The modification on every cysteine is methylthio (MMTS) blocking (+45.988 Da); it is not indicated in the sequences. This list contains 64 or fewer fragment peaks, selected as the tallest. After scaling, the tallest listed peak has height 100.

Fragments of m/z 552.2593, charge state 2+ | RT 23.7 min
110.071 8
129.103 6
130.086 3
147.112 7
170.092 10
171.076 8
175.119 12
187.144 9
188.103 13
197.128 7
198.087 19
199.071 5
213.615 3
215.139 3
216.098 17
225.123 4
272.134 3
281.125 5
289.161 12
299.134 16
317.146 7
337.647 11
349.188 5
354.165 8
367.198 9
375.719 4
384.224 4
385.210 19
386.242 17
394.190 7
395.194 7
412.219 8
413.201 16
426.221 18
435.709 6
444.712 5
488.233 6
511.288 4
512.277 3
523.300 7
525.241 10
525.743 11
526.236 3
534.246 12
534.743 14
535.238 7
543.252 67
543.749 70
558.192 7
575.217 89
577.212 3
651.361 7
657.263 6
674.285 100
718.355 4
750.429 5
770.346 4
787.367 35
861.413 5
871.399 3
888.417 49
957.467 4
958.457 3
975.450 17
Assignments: Imm-H (110.07); y1 (175.12); TI-CO internal (187.14); a2 (188.10); TI-H2O internal (197.13); b2-H2O (198.09); b2-NH3 (199.07); TI internal (215.14); b2 (216.10); y2-NH3 (272.13); y2 (289.16); b3-H2O (299.13); b3 (317.15); y5^2 (337.65); y6^2 (394.19); b4-H2O (412.22); b4-NH3 (413.20); y3 (426.22); y7-H2O^2 (435.71); y7^2 (444.71); y8^2 (488.23); b5-H2O (511.29); parent-H2O^2 (543.25); parent-NH3^2 (543.75); y4-NH3 (558.19); y4 (575.22); y5-NH3 (657.26); y5 (674.29); y6-NH3 (770.35); y6 (787.37); y7-NH3 (871.40); y7 (888.42); y8 (975.45)
Peptide matches: {"QSTIVCHNR": 0.99}
Mass error: +2.6 ppm
Intensity explained: 75%
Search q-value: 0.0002
From protein: DNA damage-binding protein 1 (Ddb1, Q9ESW0)
Location: 255-263
Protein's organism: Rattus norvegicus
Order not shown by the fragments: none

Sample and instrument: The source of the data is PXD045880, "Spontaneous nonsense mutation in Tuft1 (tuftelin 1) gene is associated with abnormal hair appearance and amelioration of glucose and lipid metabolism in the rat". The sample was sourced from Rattus norvegicus. Sample conditions: strain: BXH6 recombinant inbred; material: liver; genotype: wild type. Peptides were generated by digestion with trypsin. These are HCD spectra acquired on Orbitrap Exploris 480.